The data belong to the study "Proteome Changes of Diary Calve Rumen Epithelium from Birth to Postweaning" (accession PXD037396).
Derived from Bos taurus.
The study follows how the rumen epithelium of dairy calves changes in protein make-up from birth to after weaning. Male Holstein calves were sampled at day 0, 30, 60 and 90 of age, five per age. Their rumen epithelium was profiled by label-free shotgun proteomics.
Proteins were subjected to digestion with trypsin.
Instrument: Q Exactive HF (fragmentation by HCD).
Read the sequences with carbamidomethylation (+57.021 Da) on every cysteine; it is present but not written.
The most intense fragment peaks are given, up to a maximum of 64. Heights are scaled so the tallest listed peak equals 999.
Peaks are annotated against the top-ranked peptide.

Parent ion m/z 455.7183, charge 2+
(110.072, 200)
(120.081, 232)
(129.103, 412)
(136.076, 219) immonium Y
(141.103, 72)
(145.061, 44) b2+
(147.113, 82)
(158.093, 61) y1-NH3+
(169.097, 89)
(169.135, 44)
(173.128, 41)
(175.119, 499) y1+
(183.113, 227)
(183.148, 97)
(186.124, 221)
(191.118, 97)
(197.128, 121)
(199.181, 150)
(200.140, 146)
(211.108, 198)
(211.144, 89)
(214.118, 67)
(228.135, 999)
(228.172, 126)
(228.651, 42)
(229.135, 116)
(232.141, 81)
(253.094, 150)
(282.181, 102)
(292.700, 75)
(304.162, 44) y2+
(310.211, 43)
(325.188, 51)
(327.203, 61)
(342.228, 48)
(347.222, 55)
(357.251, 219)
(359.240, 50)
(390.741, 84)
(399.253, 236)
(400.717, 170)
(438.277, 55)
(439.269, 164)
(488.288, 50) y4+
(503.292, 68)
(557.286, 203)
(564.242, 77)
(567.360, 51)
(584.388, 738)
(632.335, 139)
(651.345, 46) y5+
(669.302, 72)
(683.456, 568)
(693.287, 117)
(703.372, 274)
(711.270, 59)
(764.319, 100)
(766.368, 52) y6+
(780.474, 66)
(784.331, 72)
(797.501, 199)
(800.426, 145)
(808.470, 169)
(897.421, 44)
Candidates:
1) SGDYALER	0.90
Theoretical neutral mass: 909.4192 Da | From protein: Sarcosine dehydrogenase (SARDH, E1BB28) | Position in protein: 886-893